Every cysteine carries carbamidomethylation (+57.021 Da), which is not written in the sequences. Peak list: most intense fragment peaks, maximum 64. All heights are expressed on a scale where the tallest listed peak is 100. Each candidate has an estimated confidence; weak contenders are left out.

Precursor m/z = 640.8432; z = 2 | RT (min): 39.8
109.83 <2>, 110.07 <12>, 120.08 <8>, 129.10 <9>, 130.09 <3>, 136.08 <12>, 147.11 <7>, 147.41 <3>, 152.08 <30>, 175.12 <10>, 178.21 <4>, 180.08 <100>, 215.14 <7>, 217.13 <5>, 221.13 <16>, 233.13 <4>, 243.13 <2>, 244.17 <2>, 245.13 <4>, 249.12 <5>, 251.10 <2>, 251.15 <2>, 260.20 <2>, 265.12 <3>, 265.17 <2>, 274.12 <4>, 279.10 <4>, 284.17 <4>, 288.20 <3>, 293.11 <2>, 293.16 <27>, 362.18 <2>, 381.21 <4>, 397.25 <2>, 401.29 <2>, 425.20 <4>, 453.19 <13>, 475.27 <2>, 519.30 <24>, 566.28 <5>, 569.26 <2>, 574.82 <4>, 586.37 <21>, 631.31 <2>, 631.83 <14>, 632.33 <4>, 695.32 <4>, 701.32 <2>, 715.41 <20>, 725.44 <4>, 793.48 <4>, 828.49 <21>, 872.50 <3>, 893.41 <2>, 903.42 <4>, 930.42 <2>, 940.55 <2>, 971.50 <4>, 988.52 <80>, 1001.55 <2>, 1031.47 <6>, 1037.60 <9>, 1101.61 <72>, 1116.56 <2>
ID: (ac)-HICLEGQLIR
Estimated confidence: good, 85%
Could also be: anything else (speculative, 15%)
Formula: C55H93N17O16S; Error: +0.9 ppm; Precursor neutral mass: 1279.672 Da; Residues the ladder does not order: G6-Q7
Fragment matches: imm H 110.07, a1 152.08, y1 175.12, b1 180.08, int. LE-CO 215.14, int. LE 243.13, a2 265.17, int. IC 274.12, y2 288.20, b2 293.16, y3 401.29, a3 425.20, b3 453.19, b4 566.28, y5 586.37, prec-H2O++ 631.83, prec-NH3++ 632.33, b5 695.32, y6 715.41, y7 828.49, y8-NH3 971.50, y8 988.52, y9 1101.61

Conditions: Sample details: run type: standard; material: synthetic tryptic peptide pool. Measured on Orbitrap Fusion ETD (HCD). Source: synthetic peptides.